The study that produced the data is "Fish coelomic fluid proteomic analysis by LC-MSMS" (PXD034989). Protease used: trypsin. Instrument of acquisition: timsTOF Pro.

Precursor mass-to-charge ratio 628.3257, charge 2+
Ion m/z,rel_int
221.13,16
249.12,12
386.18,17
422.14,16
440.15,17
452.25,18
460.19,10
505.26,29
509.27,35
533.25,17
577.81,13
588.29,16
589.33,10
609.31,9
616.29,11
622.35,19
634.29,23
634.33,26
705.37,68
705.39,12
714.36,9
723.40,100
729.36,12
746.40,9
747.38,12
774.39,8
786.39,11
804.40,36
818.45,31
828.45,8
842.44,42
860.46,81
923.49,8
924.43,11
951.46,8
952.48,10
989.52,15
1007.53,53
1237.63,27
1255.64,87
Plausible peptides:
* TFFHTLGFASK (50%)
* TFFHTIGFASK (50%)
Mass alone cannot separate the I and L versions.
Peak assignments (best match):
y7	723.40
parent	1255.64
y8	860.46
y9	1007.53
y8-H2O	842.44
b7	804.40
y5	509.27
a4	505.26
b5	634.29
y6	622.35
y4	452.25
FHT internal	386.18
b4	533.25
a2	221.13
y9-H2O	989.52
y10^2	577.81
b2	249.12
b6-H2O	729.36
b6	747.38
y7-H2O	705.39
b7-H2O	786.39
b5-H2O	616.29
b8	951.46